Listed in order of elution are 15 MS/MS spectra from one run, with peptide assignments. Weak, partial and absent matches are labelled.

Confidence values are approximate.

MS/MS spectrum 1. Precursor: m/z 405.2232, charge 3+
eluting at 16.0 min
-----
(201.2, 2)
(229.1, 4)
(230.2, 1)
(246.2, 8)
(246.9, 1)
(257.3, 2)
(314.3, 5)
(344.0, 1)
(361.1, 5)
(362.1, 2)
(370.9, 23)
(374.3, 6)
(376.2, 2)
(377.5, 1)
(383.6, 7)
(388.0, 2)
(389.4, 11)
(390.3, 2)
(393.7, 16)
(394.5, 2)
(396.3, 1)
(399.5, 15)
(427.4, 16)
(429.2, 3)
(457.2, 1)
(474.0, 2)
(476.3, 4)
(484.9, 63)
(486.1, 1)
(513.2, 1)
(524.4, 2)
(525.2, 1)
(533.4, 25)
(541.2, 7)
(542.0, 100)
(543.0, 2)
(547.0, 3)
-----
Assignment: MNDILNHK[TMT6plex]
Probability correct: 0.99
Matched peaks: 542.0: y7^2 | 484.9: y6^2 | 370.9: y4^2 | 427.4: y5^2 | 399.5: precursor-H2O^3 | 246.2: b2 | 361.1: b3 | 314.3: y3^2 | 257.3: y2^2 | 376.2: y1 | 362.1: b3+i

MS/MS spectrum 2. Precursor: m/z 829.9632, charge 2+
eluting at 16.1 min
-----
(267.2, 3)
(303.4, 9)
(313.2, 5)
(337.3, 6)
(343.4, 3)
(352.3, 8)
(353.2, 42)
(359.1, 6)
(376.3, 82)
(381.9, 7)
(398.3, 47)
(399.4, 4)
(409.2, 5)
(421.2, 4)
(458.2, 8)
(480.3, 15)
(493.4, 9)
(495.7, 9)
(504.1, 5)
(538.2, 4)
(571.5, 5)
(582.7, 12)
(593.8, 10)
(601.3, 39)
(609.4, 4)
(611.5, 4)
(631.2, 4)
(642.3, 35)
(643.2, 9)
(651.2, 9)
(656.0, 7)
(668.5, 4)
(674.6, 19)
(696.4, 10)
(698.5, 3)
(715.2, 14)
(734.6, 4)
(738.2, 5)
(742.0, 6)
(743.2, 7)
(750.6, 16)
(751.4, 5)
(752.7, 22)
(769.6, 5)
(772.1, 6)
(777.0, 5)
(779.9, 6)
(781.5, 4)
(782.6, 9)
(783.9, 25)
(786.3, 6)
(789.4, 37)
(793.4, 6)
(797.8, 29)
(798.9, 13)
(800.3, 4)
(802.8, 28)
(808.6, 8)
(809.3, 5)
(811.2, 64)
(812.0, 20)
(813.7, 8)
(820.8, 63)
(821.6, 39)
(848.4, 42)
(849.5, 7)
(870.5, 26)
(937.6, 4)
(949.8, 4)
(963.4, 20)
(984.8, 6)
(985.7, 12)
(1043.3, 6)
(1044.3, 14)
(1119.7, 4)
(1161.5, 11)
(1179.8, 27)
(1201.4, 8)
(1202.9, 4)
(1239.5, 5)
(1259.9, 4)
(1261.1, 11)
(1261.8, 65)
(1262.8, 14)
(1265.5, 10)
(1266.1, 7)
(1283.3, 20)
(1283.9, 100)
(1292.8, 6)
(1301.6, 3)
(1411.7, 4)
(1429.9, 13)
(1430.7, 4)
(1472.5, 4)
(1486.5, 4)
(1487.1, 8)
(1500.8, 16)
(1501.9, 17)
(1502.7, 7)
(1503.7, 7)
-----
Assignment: no peptide assigned

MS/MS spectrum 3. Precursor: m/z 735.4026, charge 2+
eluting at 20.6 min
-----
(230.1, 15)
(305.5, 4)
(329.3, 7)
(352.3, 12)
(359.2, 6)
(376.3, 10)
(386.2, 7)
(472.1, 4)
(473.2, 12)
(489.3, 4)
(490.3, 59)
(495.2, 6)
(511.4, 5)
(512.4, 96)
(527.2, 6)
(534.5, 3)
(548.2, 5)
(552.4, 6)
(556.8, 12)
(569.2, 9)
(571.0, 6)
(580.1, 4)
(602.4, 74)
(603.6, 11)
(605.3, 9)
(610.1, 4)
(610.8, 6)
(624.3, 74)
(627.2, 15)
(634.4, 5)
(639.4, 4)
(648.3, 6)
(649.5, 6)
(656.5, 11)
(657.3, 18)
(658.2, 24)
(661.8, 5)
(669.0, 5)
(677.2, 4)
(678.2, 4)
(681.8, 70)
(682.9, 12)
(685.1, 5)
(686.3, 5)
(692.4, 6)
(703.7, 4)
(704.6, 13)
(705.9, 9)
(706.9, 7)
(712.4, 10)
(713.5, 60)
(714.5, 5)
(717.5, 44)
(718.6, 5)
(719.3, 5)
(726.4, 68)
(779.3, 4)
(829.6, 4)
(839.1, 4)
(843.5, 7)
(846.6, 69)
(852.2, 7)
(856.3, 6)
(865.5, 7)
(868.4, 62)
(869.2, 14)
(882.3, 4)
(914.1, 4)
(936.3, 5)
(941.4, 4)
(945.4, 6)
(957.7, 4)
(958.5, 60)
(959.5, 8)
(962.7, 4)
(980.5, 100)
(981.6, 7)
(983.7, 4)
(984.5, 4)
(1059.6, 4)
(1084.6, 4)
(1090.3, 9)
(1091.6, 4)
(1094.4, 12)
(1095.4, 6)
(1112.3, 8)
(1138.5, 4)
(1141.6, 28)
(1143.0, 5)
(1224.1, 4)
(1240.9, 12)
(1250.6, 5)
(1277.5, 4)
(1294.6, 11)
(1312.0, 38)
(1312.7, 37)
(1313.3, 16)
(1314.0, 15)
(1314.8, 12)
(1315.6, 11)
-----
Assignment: [TMT6plex]-VGTDIQDNK[TMT6plex] with a sodium ion in place of a proton (+21.982 Da) (unlocalised)
Probability correct: 0.90
Matched peaks: 980.5: b7 | 624.3: b4 | 846.6: y5 | 726.4: precursor-H2O^2 | 490.3: y2 | 1141.6: y8 | 473.2: y2-NH3 | 376.3: y1 | 605.3: y3 | 981.6: b7+i | 329.3: b1 | 865.5: b6 | 386.2: b2 | 719.3: b5-H2O | 1084.6: y7

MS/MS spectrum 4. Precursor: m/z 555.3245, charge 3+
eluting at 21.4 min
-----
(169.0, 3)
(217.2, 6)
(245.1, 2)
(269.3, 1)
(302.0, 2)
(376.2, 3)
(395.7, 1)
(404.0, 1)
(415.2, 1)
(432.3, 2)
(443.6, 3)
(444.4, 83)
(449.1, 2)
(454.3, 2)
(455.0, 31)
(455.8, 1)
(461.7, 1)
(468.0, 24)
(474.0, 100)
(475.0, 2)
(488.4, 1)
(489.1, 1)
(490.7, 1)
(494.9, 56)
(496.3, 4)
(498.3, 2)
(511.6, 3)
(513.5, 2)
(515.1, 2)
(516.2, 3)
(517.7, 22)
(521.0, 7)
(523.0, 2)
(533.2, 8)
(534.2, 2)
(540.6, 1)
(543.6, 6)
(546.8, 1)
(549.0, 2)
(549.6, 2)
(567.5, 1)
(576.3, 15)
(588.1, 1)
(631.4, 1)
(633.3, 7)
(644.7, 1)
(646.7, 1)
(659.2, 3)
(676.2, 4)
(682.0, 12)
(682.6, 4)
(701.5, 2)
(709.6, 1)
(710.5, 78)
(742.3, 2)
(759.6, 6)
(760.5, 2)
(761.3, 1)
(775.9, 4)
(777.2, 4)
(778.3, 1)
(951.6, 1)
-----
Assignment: IMGPNYTPGK[TMT6plex]K[TMT6plex]
Probability correct: 0.99
Matched peaks: 474.0: y9^3 | 444.4: y4^2 | 710.5: y9^2 | 494.9: y5^2 | 455.0: y8^3 | 468.0: y9-H2O^3 | 517.7: y10^3 | 576.3: y6^2 | 682.0: y8^2 | 217.2: a2 | 775.9: y10^2 | 777.2: b7 | 676.2: b6 | 659.2: b6-NH3 | 376.2: y1 | 302.0: b3 | 245.1: b2 | 778.3: b7+i

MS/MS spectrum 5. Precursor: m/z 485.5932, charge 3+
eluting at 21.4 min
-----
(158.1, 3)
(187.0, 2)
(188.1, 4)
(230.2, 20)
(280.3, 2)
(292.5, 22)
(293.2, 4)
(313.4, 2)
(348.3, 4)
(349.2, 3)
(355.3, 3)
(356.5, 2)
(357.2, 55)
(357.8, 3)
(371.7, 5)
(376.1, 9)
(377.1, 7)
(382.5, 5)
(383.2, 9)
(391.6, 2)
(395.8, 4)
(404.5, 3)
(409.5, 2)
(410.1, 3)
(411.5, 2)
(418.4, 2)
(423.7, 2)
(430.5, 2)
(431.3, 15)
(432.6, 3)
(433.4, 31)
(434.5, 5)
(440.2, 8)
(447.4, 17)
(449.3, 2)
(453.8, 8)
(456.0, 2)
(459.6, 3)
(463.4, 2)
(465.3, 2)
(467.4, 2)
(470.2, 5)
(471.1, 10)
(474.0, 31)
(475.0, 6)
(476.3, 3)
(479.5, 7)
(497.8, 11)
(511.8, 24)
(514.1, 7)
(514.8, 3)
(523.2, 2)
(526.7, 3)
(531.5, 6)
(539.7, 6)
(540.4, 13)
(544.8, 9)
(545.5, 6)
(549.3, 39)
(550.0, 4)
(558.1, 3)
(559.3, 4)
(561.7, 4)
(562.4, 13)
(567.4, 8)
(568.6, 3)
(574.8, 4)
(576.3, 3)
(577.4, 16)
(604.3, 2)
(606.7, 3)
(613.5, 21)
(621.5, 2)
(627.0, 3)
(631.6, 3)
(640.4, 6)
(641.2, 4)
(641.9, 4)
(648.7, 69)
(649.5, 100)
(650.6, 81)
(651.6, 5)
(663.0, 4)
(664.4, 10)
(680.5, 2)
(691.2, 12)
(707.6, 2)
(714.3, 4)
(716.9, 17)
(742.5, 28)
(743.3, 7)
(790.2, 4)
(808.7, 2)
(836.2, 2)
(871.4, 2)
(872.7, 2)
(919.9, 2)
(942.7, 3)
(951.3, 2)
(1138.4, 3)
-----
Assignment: [TMT6plex]-FHVEEEGK[TMT6plex], carrying a sodium ion in place of a proton (+21.982 Da) at an undetermined site
Probability correct: 0.90
Matched peaks: 357.2: y4^2 | 433.4: y2 | 742.5: b4 | 511.8: b6^2 | 613.5: b3 | 447.4: b5^2 | 562.4: y3 | 471.1: y6^2 | 743.3: b4+i | 434.5: y2+i

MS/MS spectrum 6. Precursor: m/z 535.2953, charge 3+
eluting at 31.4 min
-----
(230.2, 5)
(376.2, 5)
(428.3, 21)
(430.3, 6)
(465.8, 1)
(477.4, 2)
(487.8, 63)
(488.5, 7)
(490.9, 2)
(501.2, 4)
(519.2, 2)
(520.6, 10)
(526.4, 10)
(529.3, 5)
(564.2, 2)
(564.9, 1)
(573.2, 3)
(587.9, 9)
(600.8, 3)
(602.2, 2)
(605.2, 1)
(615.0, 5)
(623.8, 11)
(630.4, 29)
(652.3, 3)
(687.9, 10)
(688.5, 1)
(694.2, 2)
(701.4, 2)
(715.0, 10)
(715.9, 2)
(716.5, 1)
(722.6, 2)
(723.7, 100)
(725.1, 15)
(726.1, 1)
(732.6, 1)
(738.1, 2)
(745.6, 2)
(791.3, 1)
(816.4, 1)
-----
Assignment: unknown

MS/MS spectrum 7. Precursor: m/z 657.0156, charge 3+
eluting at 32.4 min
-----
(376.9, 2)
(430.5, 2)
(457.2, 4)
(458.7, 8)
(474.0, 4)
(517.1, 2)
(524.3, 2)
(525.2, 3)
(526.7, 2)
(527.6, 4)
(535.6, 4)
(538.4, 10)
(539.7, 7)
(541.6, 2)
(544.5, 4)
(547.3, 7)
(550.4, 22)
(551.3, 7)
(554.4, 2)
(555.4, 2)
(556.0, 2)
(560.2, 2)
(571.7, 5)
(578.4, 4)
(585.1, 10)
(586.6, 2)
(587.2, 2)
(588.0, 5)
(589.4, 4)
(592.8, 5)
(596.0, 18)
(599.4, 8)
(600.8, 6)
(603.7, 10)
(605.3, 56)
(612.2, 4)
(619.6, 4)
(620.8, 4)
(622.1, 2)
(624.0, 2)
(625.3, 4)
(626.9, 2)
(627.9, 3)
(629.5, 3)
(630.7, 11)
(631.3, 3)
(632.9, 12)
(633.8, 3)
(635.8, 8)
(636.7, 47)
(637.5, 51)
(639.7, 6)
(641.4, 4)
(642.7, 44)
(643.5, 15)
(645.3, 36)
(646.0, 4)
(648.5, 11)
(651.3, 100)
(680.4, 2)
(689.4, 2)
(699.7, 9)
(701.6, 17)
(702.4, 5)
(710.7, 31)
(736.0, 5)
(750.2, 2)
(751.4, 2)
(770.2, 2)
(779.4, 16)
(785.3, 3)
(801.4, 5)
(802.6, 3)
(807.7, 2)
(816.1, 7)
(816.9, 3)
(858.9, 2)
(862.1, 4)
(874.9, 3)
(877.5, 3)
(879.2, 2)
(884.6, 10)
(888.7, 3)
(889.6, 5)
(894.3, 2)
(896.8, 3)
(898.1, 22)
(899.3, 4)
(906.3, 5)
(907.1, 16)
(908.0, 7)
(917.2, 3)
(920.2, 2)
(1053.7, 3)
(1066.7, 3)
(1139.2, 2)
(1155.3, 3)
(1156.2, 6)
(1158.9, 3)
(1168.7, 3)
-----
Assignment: [TMT6plex]-IRPTVQEDGGDVIYR plus a sodium ion in place of a proton (+21.982 Da), site not determined
Probability correct: 0.90
Matched peaks: 651.3: precursor-H2O^3 | 636.7: y11^2 | 710.7: b11^2 | 898.1: b14^2 | 550.4: y4 | 701.6: b11-H2O^2 | 779.4: b5-NH3 | 632.9: b10-H2O^2 | 585.1: b8^2 | 551.3: y4+i | 801.4: y7 | 1168.7: b8 | 1053.7: b7

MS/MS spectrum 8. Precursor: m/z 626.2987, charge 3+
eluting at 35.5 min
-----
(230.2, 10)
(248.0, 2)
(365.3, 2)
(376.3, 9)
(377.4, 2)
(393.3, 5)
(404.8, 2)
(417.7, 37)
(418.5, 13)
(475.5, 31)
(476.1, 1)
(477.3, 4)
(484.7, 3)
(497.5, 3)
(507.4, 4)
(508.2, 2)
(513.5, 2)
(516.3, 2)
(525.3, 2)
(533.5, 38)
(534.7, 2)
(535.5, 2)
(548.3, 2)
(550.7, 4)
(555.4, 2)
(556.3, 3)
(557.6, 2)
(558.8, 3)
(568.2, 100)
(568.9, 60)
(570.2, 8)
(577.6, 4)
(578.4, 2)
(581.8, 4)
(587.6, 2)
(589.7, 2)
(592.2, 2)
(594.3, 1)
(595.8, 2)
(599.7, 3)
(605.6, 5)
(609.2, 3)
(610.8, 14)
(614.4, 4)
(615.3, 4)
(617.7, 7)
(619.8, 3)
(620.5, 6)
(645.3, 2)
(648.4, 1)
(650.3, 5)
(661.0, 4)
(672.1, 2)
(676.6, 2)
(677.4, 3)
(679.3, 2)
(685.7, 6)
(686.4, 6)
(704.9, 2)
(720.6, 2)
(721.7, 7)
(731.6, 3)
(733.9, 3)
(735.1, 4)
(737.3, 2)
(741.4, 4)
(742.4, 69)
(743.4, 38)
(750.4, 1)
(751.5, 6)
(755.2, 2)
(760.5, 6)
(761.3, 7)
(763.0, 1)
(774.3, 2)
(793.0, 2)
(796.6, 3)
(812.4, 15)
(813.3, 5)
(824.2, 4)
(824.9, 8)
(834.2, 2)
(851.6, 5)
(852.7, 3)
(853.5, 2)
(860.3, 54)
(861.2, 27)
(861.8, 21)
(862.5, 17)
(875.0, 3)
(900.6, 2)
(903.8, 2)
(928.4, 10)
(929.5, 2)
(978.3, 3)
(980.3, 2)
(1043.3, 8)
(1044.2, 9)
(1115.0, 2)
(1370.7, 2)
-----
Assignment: no reliable match

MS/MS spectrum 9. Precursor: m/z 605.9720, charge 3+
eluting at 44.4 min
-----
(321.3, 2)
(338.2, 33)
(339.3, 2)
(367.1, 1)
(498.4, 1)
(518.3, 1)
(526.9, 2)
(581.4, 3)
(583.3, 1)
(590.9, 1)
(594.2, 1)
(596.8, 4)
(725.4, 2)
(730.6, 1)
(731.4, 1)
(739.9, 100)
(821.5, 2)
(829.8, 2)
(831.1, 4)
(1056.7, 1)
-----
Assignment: [TMT6plex]-HIGLVYSGMGPDYR with a sodium ion in place of a proton (+21.982 Da); the site is not settled
Probability correct: 0.40
Matched peaks: 739.9: b12^2 | 338.2: y2 | 821.5: b13^2 | 1056.7: b8

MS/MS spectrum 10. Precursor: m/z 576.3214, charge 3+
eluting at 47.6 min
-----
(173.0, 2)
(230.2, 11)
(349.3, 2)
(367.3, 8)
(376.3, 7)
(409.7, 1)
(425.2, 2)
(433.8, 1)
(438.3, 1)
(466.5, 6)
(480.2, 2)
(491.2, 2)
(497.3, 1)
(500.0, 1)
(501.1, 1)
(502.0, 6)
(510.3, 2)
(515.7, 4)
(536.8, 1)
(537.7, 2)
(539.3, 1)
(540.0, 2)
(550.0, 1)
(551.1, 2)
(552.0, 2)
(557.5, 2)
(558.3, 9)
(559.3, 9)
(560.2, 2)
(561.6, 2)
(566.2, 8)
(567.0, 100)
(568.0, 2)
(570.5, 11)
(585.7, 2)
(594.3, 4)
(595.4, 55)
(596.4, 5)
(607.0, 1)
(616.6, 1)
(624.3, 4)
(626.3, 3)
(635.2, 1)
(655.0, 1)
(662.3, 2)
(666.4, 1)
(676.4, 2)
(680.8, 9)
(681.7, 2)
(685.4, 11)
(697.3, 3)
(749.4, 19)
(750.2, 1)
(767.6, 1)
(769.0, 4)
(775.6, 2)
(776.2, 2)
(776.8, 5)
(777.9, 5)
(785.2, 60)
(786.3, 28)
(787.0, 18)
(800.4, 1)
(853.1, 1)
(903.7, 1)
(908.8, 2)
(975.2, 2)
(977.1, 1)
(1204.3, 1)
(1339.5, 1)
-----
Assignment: no confident match

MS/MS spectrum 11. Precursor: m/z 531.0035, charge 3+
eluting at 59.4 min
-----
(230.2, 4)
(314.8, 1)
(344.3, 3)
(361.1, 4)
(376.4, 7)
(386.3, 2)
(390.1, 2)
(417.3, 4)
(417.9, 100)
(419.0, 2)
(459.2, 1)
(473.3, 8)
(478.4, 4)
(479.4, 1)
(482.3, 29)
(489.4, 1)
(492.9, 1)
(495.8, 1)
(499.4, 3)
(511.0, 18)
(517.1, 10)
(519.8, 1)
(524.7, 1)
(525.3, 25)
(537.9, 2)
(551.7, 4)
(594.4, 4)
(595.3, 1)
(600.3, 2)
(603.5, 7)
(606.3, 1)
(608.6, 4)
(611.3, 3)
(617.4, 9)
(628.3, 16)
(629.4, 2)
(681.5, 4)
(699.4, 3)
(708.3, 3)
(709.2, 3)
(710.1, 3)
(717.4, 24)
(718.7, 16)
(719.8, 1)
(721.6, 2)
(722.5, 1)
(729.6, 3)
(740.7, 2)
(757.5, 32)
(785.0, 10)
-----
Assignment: unassigned

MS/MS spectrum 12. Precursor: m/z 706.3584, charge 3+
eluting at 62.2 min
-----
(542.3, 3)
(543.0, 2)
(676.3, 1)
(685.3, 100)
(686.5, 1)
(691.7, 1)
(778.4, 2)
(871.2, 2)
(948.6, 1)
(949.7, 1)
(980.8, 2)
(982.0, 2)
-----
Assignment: [TMT6plex]-M[Oxidation]ATEVAADALGEEWK[TMT6plex], carrying a sodium ion in place of a proton (+21.982 Da) at an undetermined site
Probability correct: 0.40
Matched peaks: nothing assigned

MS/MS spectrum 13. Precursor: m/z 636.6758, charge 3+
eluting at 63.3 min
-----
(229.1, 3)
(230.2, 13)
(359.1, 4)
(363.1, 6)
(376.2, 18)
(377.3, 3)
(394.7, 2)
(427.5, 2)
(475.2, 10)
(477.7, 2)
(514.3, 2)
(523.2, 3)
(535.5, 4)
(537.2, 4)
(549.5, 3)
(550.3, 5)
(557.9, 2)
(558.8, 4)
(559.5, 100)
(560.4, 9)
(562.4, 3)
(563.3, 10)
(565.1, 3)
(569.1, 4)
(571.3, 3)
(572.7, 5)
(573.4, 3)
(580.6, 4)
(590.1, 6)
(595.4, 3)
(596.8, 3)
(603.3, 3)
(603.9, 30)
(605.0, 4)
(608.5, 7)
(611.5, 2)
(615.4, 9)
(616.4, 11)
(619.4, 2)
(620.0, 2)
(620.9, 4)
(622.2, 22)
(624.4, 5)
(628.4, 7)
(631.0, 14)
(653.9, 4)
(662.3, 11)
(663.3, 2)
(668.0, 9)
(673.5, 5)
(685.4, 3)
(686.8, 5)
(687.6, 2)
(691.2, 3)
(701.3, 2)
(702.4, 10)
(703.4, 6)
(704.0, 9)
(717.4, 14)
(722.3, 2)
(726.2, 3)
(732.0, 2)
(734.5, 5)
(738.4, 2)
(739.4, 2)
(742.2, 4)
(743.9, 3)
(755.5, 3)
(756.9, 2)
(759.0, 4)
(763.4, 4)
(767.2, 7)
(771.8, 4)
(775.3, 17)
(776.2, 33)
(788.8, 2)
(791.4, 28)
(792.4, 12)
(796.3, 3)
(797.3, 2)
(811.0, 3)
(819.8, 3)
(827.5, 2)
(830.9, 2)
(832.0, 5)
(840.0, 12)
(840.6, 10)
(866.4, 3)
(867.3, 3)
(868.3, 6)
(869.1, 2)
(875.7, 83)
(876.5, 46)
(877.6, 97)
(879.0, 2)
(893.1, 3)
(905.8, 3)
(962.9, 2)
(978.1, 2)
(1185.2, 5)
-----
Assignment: [TMT6plex]-EGFVEYTEQVVK[TMT6plex] plus a sodium ion in place of a proton (+21.982 Da), site not determined
Probability correct: 0.90
Matched peaks: 559.5: y7^2 | 603.9: b8^2 | 791.4: b5 | 376.2: y1 | 775.3: y11^2 | 717.4: b10^2 | 631.0: precursor-H2O^3 | 792.4: b5+i | 662.3: b4 | 563.3: b3 | 475.2: y2 | 702.4: y4 | 668.0: b9^2 | 359.1: b1 | 377.3: y1+i | 685.4: y4-NH3 | 663.3: b4+i

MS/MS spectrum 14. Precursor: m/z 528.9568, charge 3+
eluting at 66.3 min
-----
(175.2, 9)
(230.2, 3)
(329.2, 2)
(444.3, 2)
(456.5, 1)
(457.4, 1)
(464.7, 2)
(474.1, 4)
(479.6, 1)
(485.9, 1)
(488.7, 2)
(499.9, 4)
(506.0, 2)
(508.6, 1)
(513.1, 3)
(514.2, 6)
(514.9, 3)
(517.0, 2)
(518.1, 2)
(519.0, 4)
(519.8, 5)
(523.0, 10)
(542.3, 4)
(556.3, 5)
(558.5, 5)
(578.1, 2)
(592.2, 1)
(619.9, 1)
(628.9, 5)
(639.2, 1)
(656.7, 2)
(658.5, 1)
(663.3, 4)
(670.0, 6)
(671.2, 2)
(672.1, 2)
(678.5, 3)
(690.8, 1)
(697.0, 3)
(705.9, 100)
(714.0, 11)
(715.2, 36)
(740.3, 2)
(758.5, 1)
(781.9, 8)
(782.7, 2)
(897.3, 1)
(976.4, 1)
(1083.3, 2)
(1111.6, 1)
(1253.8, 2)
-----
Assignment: none found

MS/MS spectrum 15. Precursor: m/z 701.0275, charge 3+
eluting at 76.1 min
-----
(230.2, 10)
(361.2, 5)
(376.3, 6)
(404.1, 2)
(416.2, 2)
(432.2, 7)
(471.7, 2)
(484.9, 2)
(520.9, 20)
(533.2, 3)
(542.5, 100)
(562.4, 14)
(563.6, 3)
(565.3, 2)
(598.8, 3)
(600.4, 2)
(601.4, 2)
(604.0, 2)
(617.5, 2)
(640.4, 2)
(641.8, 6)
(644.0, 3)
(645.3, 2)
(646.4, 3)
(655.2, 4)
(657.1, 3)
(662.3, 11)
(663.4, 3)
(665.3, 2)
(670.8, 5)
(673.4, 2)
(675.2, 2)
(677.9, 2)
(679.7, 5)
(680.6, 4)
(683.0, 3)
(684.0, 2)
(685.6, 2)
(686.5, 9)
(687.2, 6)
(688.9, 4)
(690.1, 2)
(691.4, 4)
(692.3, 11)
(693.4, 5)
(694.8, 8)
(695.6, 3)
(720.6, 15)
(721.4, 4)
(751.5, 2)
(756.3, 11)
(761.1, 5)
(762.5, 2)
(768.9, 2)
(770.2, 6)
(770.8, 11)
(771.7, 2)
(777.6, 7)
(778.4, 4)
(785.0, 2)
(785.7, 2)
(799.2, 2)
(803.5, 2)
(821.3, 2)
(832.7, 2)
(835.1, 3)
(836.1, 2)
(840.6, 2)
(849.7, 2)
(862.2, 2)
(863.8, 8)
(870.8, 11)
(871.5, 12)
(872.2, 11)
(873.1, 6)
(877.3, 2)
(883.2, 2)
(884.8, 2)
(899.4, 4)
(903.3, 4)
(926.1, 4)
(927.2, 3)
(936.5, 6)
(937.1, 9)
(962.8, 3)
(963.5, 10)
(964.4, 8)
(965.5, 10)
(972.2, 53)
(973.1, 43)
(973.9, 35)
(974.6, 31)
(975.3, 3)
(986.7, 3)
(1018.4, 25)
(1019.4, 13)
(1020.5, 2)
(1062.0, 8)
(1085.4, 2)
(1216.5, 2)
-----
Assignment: [TMT6plex]-MATEVAADALGEEWK[TMT6plex] with a sodium ion in place of a proton (+21.982 Da); the site is not settled
Probability correct: 0.90
Matched peaks: 542.5: y7^2 | 1018.4: b8 | 720.6: y11^2 | 562.4: y2 | 1019.4: b8+i | 662.3: b4 | 870.8: y14^2 | 770.8: b13^2 | 432.2: b2 | 376.3: y1 | 361.2: b1 | 670.8: y10^2 | 903.3: b7 | 899.4: y5 | 663.4: b4+i

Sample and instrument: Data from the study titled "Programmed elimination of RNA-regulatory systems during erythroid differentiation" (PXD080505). Organisms in this study: Homo sapiens and Mus musculus. The sample: material: sorted blood reticulocytes; method: TMT multiplexed, SPS-MS3 with FAIMS; fraction: BPRP fraction 12. Proteins were subjected to digestion with trypsin. Fragmentation method: CID. Fragment masses are of low resolution, good to about 0.5 m/z.